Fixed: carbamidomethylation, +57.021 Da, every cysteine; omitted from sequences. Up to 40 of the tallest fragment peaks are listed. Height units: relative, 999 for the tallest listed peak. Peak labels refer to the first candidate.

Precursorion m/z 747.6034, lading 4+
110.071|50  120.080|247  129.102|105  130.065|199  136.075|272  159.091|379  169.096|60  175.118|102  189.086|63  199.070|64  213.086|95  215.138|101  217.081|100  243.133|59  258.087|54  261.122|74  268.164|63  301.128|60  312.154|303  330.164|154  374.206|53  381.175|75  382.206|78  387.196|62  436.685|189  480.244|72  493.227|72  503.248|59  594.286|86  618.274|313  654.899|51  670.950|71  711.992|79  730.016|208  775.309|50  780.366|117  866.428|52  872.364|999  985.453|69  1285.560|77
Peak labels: 175.12 [y1], 387.20 [y3], 775.31 [y6], 872.36 [y7], 436.69 [y7 2+], 985.45 [y8], 1285.56 [y10], 217.08 [b2], 330.16 [b3], 493.23 [b4], 866.43 [b7], 199.07 [b2-H2O], 312.15 [b3-H2O], 189.09 [a2], 169.10 [internal PA], 213.09 [internal PD], 215.14 [internal TL], 243.13 [internal LE], 258.09 [internal PC], 261.12 [internal YP], 268.16 [internal PAV], 301.13 [internal NW], 374.21 [internal LYP], 381.18 [internal PDPA], 382.21 [internal PAVN], 480.24 [internal PDPAV], 503.25 [internal PYLE], 594.29 [internal PDPAVN], 618.27 [internal PYLED], 136.08 [Y immonium], 159.09 [W immonium]
Best match: DTLYPYLEDIPDPAVNWIPCNNPDR (strong)
PTMs: only the fixed ones
Elemental formula: C134H195N33O43S
Bond coverage: 10 of 24
From protein: Pantetheinase (VNN1, F6Z129)
Order not shown by the fragments: D1-T2, P5-L7, E8-V15, N16-W17, C20-N22, P23-D24

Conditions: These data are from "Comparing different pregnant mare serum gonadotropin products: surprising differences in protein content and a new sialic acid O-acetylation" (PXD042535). The biological material was derived from Equus caballus. Peptides were generated by digestion with trypsin. Measured on Q Exactive.